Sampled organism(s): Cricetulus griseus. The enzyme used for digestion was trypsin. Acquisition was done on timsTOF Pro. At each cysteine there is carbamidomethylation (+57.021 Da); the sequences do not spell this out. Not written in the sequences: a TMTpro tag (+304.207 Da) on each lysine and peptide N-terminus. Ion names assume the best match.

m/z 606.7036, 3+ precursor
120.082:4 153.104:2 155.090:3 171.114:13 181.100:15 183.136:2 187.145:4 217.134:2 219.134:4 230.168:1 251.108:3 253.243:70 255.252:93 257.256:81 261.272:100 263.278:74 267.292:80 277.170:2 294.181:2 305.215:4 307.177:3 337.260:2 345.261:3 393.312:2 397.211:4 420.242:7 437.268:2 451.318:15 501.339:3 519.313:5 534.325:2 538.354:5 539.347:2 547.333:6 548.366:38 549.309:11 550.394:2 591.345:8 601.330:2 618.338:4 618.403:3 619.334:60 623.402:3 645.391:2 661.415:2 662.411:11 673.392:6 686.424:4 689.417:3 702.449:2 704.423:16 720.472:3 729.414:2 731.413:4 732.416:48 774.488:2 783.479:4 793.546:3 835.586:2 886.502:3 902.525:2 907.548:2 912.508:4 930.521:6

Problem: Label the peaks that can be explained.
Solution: 451.318 = y1 +K | 548.366 = y2 +P | 662.411 = y3 +N | 420.242 = b1 +D | 619.334 = b3 +QA | 732.416 = b4 +L | 930.521 = b6 +PT | 645.391 = y3-NH3 | 601.330 = b3-H2O | 912.508 = b6-H2O | 591.345 = a3 | 704.423 = a4 | 902.525 = a6 | 305.215 = cleaved tag

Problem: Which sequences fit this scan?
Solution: DQALPTLLNPK, 0.99

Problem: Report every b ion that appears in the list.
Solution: b1, b3, b4 and b6.